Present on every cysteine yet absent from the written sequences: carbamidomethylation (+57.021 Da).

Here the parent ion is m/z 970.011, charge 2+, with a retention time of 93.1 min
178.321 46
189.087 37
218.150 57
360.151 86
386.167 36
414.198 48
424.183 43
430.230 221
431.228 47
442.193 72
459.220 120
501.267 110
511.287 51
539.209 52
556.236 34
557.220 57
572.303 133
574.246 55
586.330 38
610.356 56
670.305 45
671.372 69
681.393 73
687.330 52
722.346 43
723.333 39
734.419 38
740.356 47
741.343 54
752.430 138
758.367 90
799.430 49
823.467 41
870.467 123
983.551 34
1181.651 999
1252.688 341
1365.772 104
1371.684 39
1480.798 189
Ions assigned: 218.15 = y2 +AK | 430.23 = y4 +PD | 501.27 = y5 +A | 572.30 = y6 +A | 671.37 = y7 +V | 799.43 = y8 +Q | 870.47 = y9 +A | 983.55 = y10 +I | 1181.65 = y12 +PT | 1252.69 = y13 +A | 1365.77 = y14 +L | 1480.80 = y15 +D | 189.09 = b2 +ST | 360.15 = b4 +GN | 459.22 = b5 +V | 574.25 = b6 +D | 687.33 = b7 +L | 758.37 = b8 +A | 442.19 = b5-NH3 | 556.24 = b6-H2O | 557.22 = b6-NH3 | 670.31 = b7-NH3 | 740.36 = b8-H2O | 741.34 = b8-NH3 | 431.23 = a5 | 386.17 = int GNVD | 511.29 = int PTIAQ | 610.36 = int PTIAQV
Peptide: STGNVDLAPTIAQVAAPDAK, 75%; alternatively STGNVDLAPTLAQVAAPDAK, 25%

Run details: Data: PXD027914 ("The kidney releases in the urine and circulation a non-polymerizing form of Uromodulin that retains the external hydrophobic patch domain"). Sample conditions: organism: Homo sapiens; method: Orbitrap Fusion Lumos, trypsin digest, EThcD. Digested with trypsin. Dissociation method: HCD.